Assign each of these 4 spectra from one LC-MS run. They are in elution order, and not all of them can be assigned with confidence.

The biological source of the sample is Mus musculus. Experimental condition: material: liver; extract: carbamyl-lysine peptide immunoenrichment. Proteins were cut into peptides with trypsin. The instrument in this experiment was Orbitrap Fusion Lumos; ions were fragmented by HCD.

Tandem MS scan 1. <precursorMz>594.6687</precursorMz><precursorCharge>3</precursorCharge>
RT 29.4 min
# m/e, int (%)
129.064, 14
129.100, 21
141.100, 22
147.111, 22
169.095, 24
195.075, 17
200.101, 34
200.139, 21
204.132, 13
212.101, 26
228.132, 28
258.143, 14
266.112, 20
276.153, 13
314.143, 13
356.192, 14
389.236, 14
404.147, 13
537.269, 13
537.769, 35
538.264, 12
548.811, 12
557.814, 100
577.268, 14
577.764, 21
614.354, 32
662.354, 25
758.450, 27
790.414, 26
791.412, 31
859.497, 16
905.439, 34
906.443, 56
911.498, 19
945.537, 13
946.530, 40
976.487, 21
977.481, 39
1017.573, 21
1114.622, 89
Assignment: GAAQNIIPASTGAAK[+57.0215]AVGK
P(correct): 65%
Next best: none in contention
Measured neutral mass: 1780.984 Da
Identified fragments: b2 = 129.064, y1-H2O = 129.100, int PA-CO = 141.100, y1 = 147.111, int PA = 169.095, b3 = 200.101, int NI-CO = 200.139, y2 = 204.132, int NI = 228.132, int AQN = 314.143, int QNI = 356.192, b6-H2O = 537.269, b6-NH3 = 538.264, y12-H2O^2+ = 548.811, y12^2+ = 557.814, y13^2+ = 614.354, y8 = 758.450, y9 = 859.497, y10 = 946.530, y11 = 1017.573, y12 = 1114.622

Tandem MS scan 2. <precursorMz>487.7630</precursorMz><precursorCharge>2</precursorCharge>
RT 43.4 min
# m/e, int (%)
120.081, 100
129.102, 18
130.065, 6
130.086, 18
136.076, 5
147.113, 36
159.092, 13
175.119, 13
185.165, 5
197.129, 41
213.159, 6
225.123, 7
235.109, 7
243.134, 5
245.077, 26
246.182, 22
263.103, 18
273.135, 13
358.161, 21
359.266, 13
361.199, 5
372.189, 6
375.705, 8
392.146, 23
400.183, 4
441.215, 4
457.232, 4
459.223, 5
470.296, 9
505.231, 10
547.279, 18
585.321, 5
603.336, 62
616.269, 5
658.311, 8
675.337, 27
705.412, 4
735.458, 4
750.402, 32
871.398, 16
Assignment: E[-18.0106]LFDELVK
P(correct): 75%
Next best: ELFDE[-18.0106]LVK (prob. 10%)
Positional isomers that this scan does not fully resolve.
Taxon: Mus musculus
Measured neutral mass: 973.511 Da
Identified fragments for the first candidate: immonium F = 120.081, y1-H2O = 129.102, y1-NH3 = 130.086, y1 = 147.113, int LV-CO = 185.165, a2 = 197.129, int LV = 213.159, b2 = 225.123, int FD-CO = 235.109, int EL = 243.134, int DE = 245.077, y2 = 246.182, int FD = 263.103, int DEL = 358.161, y3 = 359.266, b3 = 372.189, y6^2+ = 375.705, int FDE = 392.146, int DELV = 457.232, y4-H2O = 470.296, int LFDE = 505.231, y5-H2O = 585.321, y5 = 603.336, y6 = 750.402

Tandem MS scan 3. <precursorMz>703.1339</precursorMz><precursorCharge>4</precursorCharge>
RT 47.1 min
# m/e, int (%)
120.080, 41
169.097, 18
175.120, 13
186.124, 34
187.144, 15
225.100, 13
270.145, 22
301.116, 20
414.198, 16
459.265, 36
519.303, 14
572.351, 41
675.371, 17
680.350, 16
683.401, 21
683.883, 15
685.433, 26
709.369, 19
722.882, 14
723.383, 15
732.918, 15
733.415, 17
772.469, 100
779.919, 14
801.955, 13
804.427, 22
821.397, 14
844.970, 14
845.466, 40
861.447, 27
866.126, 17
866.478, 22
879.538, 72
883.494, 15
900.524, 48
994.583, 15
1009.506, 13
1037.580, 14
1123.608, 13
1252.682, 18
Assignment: ITK[+57.0215]FENAFLSHVISQHQSLLGNIR
P(correct): 55%
Next best: [+57.0215]-ITKFENAFLSHVISQHQSLLGNIR (prob. 5%)
Positional isomers that this scan does not fully resolve.
Measured neutral mass: 2808.506 Da
Identified fragments for the first candidate: immonium F = 120.080, y1 = 175.120, a2 = 187.144, int SH = 225.100, y4 = 459.265, y9^2+ = 519.303, y5 = 572.351, y6 = 685.433, b12^2+ = 722.882, b12^2+ 13C = 723.383, y13^2+ = 732.918, y13^2+ 13C = 733.415, y7 = 772.469, y15^2+ = 844.970, b7 = 861.447, y8-NH3 = 883.494, y8 = 900.524, y9 = 1037.580, y20-NH3^2+ = 1123.608, y11 = 1252.682

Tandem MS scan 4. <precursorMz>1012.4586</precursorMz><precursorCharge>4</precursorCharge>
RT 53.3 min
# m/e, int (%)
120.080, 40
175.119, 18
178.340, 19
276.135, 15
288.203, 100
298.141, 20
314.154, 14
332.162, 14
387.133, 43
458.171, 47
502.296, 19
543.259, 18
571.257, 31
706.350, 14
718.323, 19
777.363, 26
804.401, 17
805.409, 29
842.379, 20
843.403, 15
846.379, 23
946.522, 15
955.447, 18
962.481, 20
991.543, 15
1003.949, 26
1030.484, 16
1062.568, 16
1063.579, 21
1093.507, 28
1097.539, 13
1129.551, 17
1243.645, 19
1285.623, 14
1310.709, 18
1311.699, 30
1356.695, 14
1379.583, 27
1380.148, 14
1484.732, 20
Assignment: C[+57.0215]PEALFQPSFLGMESC[+57.0215]GIHETTFNSIMK[+57.0215]C[+57.0215]DVDIR
P(correct): 40%
Next best: none in contention
Measured neutral mass: 4045.805 Da
Identified fragments: immonium F = 120.080, y1 = 175.119, int FQ = 276.135, y2 = 288.203, int PEA = 298.141, int PSF = 332.162, b3 = 387.133, b4 = 458.171, y4 = 502.296, a5 = 543.259, b5 = 571.257, b6 = 718.323, y6 = 777.363, b7 = 846.379, y7 = 962.481, b9 = 1030.484, y8 = 1093.507